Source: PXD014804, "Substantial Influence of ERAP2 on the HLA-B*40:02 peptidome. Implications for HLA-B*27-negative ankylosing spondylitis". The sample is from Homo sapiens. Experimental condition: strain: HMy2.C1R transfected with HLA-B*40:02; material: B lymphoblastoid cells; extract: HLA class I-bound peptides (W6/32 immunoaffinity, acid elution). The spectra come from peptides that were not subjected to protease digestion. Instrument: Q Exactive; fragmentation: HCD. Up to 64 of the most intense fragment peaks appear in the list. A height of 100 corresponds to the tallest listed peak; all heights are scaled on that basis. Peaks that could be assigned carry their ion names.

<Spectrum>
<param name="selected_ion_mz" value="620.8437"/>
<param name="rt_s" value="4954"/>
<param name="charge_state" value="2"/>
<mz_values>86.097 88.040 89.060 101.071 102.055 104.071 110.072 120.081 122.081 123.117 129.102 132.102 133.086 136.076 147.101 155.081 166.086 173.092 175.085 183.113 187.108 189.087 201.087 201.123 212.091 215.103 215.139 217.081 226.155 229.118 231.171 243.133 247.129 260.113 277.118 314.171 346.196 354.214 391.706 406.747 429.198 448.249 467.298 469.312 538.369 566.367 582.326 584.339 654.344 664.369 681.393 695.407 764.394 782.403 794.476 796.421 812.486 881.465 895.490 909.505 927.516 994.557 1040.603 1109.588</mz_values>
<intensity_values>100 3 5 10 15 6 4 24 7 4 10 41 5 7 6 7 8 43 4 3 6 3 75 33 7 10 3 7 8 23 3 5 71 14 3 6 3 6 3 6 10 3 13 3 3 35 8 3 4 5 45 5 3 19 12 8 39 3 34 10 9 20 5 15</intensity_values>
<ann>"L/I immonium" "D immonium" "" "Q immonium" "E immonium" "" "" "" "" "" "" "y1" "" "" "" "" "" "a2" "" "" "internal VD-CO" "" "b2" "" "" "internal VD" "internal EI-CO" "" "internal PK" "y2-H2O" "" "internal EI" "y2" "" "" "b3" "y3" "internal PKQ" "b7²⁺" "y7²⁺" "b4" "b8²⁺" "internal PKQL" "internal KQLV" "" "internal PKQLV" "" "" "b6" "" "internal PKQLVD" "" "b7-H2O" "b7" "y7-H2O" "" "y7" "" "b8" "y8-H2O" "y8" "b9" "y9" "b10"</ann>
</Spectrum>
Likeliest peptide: AEIDPKQLVDI [0.99]
Elemental formula: C55H93N13O19
Bond coverage: 8 of 10
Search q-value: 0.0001
Source protein: Intraflagellar transport protein 81 homolog (IFT81, Q8WYA0)
Protein positions: 43-53
Observed mass: 1239.673 Da
Stretches of unproven order: A1-E2, P5-K6